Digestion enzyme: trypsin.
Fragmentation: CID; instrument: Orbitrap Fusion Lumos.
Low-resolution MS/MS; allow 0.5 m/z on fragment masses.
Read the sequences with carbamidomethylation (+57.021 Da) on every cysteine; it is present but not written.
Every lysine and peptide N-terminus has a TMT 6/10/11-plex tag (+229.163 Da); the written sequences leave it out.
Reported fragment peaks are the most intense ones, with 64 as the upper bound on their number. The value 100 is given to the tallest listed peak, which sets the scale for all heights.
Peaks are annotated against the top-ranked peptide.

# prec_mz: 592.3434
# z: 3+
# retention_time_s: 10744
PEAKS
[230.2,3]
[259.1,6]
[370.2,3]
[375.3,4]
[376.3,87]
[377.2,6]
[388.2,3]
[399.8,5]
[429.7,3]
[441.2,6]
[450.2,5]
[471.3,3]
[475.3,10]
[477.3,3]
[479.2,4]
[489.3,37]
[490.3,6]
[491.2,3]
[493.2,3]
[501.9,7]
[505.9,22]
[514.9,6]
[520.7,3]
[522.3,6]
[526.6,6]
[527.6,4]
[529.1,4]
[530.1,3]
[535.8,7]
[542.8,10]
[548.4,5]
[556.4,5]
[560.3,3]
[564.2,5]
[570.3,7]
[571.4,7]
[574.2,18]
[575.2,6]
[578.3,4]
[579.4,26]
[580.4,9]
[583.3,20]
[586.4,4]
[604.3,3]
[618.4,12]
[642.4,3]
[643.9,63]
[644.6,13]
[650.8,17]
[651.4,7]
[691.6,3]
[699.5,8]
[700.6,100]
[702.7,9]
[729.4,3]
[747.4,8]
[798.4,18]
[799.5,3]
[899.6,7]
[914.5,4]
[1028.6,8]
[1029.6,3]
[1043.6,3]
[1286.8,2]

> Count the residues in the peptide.
The peptide is 12 residues long.

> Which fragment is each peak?
y1 at 376.3; y2 at 489.3; y3 at 618.4; y4 at 747.4; b5 at 699.5; b6 at 798.4; b6++ at 399.8; b7 at 899.6; b8 at 1028.6; b8++ at 514.9; b9++ at 579.4; b10 at 1286.8; b10++ at 643.9; b11++ at 700.6; y2-H2O at 471.3; y4-H2O at 729.4; y9-H2O++ at 650.8; b7-H2O++ at 441.2; b8-H2O++ at 505.9; y1 iso1 at 377.2; y2 iso1 at 490.3; b6 iso1 at 799.5; b8 iso1 at 1029.6

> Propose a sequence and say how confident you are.
GGLIEVTEEELK
How sure: secure, 99%